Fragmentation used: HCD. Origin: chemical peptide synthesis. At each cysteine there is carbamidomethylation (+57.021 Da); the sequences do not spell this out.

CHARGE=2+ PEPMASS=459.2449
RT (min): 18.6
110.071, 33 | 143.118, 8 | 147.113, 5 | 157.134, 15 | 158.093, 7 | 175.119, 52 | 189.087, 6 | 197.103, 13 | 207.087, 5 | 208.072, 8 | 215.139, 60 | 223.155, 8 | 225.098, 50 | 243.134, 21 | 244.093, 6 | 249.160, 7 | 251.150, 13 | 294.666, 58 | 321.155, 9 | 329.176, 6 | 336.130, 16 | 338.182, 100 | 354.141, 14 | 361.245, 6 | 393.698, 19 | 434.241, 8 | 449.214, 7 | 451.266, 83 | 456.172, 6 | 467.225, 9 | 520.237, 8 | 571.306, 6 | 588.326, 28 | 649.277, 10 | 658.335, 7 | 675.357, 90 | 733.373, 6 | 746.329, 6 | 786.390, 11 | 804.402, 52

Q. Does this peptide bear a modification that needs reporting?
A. None.

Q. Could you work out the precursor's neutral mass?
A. Result 916.475 Da; calc: (m/z − 1.00728) × 2.

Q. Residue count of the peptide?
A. 7 residues in total.

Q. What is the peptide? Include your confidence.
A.
1. LESHLYR, 0.99

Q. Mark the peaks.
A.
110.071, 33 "immonium H" | 143.118, 8 "?" | 147.113, 5 "?" | 157.134, 15 "?" | 158.093, 7 "y1-NH3" | 175.119, 52 "y1" | 189.087, 6 "?" | 197.103, 13 "internal SH-CO" | 207.087, 5 "internal SH-H2O" | 208.072, 8 "?" | 215.139, 60 "a2" | 223.155, 8 "internal HL-CO" | 225.098, 50 "internal SH" | 243.134, 21 "b2" | 244.093, 6 "?" | 249.160, 7 "?" | 251.150, 13 "internal HL" | 294.666, 58 "y4++" | 321.155, 9 "y2-NH3" | 329.176, 6 "y5-H2O++" | 336.130, 16 "internal ESH-H2O" | 338.182, 100 "y2" | 354.141, 14 "internal ESH" | 361.245, 6 "?" | 393.698, 19 "y6-H2O++" | 434.241, 8 "y3-NH3" | 449.214, 7 "b4-H2O" | 451.266, 83 "y3" | 456.172, 6 "?" | 467.225, 9 "b4" | 520.237, 8 "?" | 571.306, 6 "?" | 588.326, 28 "y4" | 649.277, 10 "?" | 658.335, 7 "y5-NH3" | 675.357, 90 "y5" | 733.373, 6 "?" | 746.329, 6 "?" | 786.390, 11 "y6-H2O" | 804.402, 52 "y6"

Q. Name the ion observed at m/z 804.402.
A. Identity of m/z 804.402: y6 - the last 6 residues (ESHLYR), charge 1+.

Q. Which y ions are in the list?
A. y1, y2, y3, y4, y5 and y6.

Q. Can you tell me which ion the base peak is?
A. m/z 338.182 is assigned as y2, that is, the last 2 residues (YR), charge 1+.

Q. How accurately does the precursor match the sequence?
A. The deviation from the calculated m/z of 459.2456 is -1.5 ppm.